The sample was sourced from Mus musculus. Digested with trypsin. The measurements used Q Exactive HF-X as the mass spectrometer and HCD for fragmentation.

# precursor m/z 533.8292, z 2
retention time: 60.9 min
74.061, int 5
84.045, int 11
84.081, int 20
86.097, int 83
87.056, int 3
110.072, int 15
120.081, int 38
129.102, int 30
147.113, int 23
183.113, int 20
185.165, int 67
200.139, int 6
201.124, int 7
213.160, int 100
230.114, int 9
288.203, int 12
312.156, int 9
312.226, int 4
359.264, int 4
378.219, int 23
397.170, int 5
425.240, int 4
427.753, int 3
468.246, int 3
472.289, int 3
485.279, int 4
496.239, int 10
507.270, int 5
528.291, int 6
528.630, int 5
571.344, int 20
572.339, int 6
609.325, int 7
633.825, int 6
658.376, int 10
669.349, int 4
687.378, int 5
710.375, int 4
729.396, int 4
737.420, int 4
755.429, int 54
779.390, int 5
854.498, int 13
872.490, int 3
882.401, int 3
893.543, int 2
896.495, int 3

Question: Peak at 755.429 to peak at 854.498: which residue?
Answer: Taking the difference yields 99.069, in agreement with valine (V), residue mass 99.068.

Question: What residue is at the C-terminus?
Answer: Lysine, i.e. K.

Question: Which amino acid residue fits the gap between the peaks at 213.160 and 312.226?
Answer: For a gap of 99.066, the match is valine (V), with residue mass 99.068.

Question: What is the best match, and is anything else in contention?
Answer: LVVPSPDVLK
Estimated confidence: 0.99
Other contenders: none found

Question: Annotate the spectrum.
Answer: 147.113: y1, 359.264: y3, 571.344: y5, 658.376: y6, 755.429: y7, 378.219: y7²⁺, 854.498: y8, 427.753: y8²⁺, 213.160: b2, 312.226: b3, 129.102: y1-H2O, 737.420: y7-H2O, 185.165: a2, 312.156: int. PDV, 397.170: int. PSPD, 425.240: int. PDVL, 496.239: int. PSPDV, 609.325: int. PSPDVL, 84.081: Imm-K-NH3, 86.097: Imm-L/I